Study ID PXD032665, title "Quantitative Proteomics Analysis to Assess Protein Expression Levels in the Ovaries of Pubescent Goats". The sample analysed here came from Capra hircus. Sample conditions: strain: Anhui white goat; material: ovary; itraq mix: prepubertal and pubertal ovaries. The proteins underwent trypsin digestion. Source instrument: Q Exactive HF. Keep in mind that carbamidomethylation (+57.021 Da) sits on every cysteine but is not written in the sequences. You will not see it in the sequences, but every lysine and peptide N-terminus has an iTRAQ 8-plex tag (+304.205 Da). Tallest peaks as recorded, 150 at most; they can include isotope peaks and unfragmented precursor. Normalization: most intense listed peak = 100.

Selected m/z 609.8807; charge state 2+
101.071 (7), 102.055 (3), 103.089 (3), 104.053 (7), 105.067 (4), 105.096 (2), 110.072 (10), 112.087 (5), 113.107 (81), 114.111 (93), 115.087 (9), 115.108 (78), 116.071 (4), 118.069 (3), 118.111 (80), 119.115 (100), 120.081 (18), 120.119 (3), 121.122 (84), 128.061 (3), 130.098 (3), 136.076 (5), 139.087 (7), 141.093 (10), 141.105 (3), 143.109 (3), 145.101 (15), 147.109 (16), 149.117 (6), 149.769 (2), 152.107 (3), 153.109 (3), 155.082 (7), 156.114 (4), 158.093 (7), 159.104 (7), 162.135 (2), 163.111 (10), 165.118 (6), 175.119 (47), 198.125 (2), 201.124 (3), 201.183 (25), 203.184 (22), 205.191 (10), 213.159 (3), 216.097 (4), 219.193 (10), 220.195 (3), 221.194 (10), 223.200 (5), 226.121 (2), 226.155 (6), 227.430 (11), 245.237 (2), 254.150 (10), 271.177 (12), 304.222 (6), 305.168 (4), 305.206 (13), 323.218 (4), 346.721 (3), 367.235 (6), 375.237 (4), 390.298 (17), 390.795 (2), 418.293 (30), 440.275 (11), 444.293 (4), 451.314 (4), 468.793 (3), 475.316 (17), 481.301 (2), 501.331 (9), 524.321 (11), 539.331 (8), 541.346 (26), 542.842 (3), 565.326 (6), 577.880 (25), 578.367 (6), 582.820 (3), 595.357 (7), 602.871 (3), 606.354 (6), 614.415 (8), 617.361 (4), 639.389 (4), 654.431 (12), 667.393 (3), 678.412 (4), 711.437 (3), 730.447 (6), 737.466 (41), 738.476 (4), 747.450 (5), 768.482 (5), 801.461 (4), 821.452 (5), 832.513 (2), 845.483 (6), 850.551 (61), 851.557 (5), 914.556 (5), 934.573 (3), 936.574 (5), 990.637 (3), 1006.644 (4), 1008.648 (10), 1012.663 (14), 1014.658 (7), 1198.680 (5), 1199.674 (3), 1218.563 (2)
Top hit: IM[Oxidation]LPGVLR (confidence 95%)
Elemental formula: C48[13C]7H99N14[15N]O13S
Theoretical neutral mass: 1217.7473 Da
Precursor error: -0.3 ppm
Share of listed intensity explained: 59%
Cleavages seen: 5 of 7
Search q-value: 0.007
Protein match: H/ACA ribonucleoprotein complex subunit DKC1 (DKC1, A0A452F0B0)
Protein's organism: Capra hircus
Neutral mass: 1217.747 Da
Stretches of unproven order: G5-L7
Matched peaks: y1 (175.119), y4 (444.293), y5 (541.346), y5 2+ (271.177), y6 (654.431), y7 (801.461), b1 (418.293), b2 (565.326), b3 (678.412), y1-NH3 (158.093), y5-NH3 (524.321), y7-CH4SO (737.466), b2-CH4SO (501.331), b3-CH4SO (614.415), a1 (390.298), precursor-CH4SO 2+ (577.880), int(PGV) (254.150), int(LPGV) (367.235), imm M (104.053), imm R-NH3 (112.087), tag reporter (113.107), tag reporter (114.111), tag reporter (115.108), tag reporter (118.111), tag reporter (119.115), tag reporter (120.119), tag reporter (121.122), y7-CH4SO M+1 (738.476)